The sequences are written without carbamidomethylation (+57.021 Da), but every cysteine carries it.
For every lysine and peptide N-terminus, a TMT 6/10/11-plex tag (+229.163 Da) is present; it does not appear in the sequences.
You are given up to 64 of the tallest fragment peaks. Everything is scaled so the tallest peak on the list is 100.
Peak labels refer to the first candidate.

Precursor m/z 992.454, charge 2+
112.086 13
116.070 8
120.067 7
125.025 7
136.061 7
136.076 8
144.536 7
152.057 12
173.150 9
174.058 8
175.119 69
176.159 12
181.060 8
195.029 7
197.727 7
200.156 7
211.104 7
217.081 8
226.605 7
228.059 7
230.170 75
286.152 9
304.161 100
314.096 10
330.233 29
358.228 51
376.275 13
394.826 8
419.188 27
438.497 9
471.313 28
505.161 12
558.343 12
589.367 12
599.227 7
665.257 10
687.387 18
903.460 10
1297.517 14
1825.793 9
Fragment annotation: 175.119 -> y1 +R, 304.161 -> y2 +E, 419.188 -> y3 +D, 665.257 -> y5 +MD, 1297.517 -> y11, 358.228 -> b1 +Q, 471.313 -> b2 +L, 558.343 -> b3 +S, 687.387 -> b4 +E, 903.460 -> b6 +SE, 286.152 -> y2-H2O, 330.233 -> a1, 217.081 -> int(SE), 112.086 -> imm(R-NH3), 230.170 -> tag ion
Possible identities: {"QLSESESSLEMDDER": "99%"}
Modifications: only the fixed ones; Molecular formula: C76[13C]4H131N20[15N]O35S; Theoretical neutral mass: 1982.8942 Da; Cleavages seen: 9 of 14; Precursor neutral mass: 1982.893 Da

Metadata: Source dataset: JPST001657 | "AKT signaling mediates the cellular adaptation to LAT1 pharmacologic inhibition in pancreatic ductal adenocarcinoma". Sample: Homo sapiens. Experimental condition: strain: MIA PaCa-2; material: cells. Proteins were digested with trypsin. Mass spectrometer used: Q Exactive.